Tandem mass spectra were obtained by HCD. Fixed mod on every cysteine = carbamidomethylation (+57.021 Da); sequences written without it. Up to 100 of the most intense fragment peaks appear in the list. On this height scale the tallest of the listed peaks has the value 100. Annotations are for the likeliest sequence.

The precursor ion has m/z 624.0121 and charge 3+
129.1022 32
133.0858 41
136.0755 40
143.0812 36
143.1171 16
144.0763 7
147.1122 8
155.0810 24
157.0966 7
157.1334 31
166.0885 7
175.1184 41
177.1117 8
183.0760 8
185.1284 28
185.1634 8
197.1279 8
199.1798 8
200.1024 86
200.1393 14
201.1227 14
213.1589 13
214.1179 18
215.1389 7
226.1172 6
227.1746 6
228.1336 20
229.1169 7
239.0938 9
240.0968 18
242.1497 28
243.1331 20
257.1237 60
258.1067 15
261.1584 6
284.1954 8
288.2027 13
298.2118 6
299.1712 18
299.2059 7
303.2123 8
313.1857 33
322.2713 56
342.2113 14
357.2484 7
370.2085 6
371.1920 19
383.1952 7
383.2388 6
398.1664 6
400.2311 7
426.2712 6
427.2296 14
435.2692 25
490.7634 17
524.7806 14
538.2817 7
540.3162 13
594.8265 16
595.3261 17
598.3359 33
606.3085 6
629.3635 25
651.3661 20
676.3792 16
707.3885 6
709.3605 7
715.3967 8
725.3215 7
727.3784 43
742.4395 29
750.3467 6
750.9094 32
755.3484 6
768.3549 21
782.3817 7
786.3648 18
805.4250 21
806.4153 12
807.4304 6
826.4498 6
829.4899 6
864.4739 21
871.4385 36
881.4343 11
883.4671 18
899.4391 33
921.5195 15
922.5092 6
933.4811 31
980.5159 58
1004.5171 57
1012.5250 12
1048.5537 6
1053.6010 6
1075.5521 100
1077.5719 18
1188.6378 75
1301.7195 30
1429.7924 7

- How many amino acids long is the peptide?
  It contains 17 residues.

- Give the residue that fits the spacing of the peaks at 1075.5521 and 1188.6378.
  Difference 113.0857, in line with leucine or isoleucine (L/I) (residue mass 113.0841).

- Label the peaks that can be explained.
  - y(1)-H2O, 129.1022
- b(1), 143.0812
- y(1), 147.1122
- b(2), 200.1024
- y(3)-NH3++, 200.1393
- internal-GGI, 228.1336
- internal-GIA, 242.1497
- b(3), 257.1237
- internal-IIA, 298.2118
- internal-GGIA, 299.1712
- y(2), 303.2123
- internal-IAQ, 313.1857
- a(4), 342.2113
- b(4), 370.2085
- internal-IAQI, 426.2712
- y(9)++, 538.2817
- y(10)++, 594.8265
- y(10)++ 13C, 595.3261
- y(11)++, 651.3661
- y(5), 676.3792
- y(12)++, 715.3967
- y(13)++, 750.9094
- y(6), 805.4250
- y(16)++, 864.4739
- y(7), 933.4811
- y(8), 1004.5171
- y(9), 1075.5521
- y(10), 1188.6378
- y(11), 1301.7195
- y(12), 1429.7924

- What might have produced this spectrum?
  (carb)-VGGIAQIIAAQEEMLRK
Estimated probability: 0.99
Not ruled out: none in contention

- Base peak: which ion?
  The ion observed at m/z 1075.5521 is y(9). It represents the last 9 residues (AAQEEMLRK), charge 1+.

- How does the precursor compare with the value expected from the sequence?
  Expected m/z 624.0120; deviation +0.1 ppm.